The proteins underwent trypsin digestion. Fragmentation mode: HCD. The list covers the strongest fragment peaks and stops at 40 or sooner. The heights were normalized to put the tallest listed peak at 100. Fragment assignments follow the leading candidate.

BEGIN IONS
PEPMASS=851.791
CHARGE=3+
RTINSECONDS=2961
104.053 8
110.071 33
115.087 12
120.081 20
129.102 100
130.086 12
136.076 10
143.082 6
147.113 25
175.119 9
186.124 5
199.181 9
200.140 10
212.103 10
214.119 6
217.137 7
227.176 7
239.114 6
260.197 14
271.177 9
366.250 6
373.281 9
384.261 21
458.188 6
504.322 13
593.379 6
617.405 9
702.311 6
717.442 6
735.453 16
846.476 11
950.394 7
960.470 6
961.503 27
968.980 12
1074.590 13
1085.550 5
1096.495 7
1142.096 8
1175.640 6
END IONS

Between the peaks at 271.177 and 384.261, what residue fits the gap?
The spacing comes out at 113.084. That corresponds to leucine or isoleucine (L/I), residue mass 113.084.

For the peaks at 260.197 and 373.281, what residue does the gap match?
The gap amounts to 113.084; the matching residue is leucine or isoleucine (L/I) at residue mass 113.084.

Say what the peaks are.
147.113 y1 | 260.197 y2 | 373.281 y3 | 504.322 y4 | 617.405 y5 | 846.476 y7 | 961.503 y8 | 1074.590 y9 | 1175.640 y10 | 1085.550 y19^2+ | 1142.096 y20^2+ | 143.082 b2 | 271.177 b3 | 384.261 b4 | 735.453 b7 | 968.980 b18^2+ | 129.102 y1-H2O | 130.086 y1-NH3 | 366.250 b4-H2O | 717.442 b7-H2O | 960.470 b18-NH3^2+ | 115.087 a2 | 199.181 internal-II-CO | 200.140 internal-AK | 212.103 internal-PN | 227.176 internal-II | 239.114 internal-TH | 458.188 internal-LDND | 104.053 Imm-M | 110.071 Imm-H | 120.081 Imm-F

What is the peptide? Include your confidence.
AAKIITHPNFNGNTLDNDIMLIK, probability 99%

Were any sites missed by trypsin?
No cut occurred after K3, so the count is 1.

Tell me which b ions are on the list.
b2, b3, b4, b7 and b18.